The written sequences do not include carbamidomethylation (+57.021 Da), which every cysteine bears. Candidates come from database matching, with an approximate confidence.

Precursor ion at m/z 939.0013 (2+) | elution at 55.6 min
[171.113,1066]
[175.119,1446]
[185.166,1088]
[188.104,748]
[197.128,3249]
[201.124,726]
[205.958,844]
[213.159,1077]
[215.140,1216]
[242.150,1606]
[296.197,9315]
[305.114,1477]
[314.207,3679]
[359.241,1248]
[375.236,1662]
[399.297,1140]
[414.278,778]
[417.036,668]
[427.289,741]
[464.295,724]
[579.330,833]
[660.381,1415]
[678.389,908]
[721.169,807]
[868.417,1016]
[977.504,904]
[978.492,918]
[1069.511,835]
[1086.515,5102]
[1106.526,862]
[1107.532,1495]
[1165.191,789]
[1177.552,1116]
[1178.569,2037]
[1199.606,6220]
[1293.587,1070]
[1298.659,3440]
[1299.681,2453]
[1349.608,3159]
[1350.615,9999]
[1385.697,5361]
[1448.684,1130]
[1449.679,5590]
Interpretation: IGAIHSVIFAGFSSDSLR
Certainty: 99%
Could also be: n/a
Elemental formula: C85H133N23O25 | Calculated mass: 1875.9843 Da | Precursor mass error: +2.0 ppm | Share of listed intensity explained: 33% | Backbone bonds with an ion: 9 of 17 | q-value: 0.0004 | Organism: Sordaria macrospora | Order not shown by the fragments: I1-G2, I4-H5, F9-A10, G11-D15, S16-L17
Peak assignments:
171.11	b2
175.12	y1
242.15	b3
375.24	y3
579.33	b6
660.38	b7-18
678.39	b7
868.42	y8
1086.52	y10
1199.61	y11
1298.66	y12
1385.70	y13

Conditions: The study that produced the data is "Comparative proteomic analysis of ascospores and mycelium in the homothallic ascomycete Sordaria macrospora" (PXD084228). The sample was taken from Sordaria macrospora. Recorded for this sample: genotype: wild type; medium: SWG medium. The digest was prepared with trypsin. Spectra were recorded on Q Exactive HF using HCD fragmentation.